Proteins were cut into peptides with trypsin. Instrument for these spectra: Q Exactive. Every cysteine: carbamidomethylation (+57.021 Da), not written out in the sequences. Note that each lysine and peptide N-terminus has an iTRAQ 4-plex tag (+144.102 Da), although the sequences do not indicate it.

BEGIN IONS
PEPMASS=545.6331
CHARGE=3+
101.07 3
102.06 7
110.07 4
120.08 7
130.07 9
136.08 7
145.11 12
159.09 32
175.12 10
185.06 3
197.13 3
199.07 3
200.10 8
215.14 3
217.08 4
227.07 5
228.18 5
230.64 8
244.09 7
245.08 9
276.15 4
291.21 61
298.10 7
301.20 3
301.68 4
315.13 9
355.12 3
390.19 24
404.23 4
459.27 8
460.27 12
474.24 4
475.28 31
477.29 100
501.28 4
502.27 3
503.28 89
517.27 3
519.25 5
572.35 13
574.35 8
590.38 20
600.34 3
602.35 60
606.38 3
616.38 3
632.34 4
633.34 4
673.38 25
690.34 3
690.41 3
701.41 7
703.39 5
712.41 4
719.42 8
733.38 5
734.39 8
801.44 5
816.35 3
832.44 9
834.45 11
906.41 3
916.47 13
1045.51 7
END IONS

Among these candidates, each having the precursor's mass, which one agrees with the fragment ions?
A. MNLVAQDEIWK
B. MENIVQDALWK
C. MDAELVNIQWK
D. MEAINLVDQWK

A; MNLVAQDEIWK.

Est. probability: 0.99
Peaks accounted for: imm(Q) 101.07; imm(E) 102.06; intact tag 145.11; imm(W) 159.09; internal AQ 200.10; internal DE-CO 217.08; internal DE-H2O 227.07; y(2)-NH3^2 230.64; internal QD 244.09; internal DE 245.08; b(1) 276.15; y(1) 291.21; internal AQD 315.13; b(2) 390.19; y(2)-NH3 460.27; a(3) 475.28; y(2) 477.29; b(3) 503.28; y(7)^2 517.27; a(4) 574.35; y(3) 590.38; b(4) 602.35; b(5) 673.38; y(4)-H2O 701.41; y(4) 719.42; b(6) 801.44; y(5) 834.45; b(7) 916.47; b(8) 1045.51